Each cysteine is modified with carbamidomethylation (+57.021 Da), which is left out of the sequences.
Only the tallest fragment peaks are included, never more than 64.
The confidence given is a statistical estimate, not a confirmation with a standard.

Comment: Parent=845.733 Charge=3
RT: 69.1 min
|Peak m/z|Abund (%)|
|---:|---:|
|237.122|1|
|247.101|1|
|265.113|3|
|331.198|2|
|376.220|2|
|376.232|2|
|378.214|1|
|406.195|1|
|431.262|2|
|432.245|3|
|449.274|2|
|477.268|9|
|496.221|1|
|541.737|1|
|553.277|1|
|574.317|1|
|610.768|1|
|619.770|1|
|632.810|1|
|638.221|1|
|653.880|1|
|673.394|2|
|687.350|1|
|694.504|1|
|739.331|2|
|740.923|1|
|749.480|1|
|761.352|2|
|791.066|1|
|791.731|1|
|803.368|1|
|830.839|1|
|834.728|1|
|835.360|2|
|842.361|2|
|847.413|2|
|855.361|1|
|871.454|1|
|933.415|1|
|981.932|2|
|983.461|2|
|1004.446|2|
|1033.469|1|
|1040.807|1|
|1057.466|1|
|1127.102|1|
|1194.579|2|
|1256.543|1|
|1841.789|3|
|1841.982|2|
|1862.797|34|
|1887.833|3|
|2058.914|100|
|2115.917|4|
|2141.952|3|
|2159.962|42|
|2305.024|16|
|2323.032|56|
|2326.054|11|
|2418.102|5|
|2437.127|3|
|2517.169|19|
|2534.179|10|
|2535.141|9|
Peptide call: VLYTPVPEDHQAEITCEAMFGK
Match confidence: 90%
Matched intensity: 71%
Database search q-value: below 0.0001
From protein: Uncharacterized protein bckdhbl (bckdhbl, A0A6P6JGS2)
Position in protein: 201-222
Precursor neutral mass: 2534.177 Da
Matched peaks: y18 (2058.914); y20 (2323.032); y19 (2159.962); y16 (1862.797); y20-H2O (2305.024); b4 (477.268); y21-H2O (2418.102); y19-H2O (2141.952); y7 (842.361); b3 (376.220); a4 (449.274); y13++ (761.352); b15++ (847.413); b17-NH3++ (983.461); b6 (673.394); y11 (1256.543); b5 (574.317); y5 (553.277); y11-H2O++ (619.770)

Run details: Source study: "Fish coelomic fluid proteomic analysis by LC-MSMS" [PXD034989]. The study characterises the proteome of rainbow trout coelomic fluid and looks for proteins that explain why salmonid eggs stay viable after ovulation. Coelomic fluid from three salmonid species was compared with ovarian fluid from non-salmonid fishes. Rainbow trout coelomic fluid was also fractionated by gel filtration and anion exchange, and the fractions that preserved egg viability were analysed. Digest: trypsin. MS used: timsTOF Pro.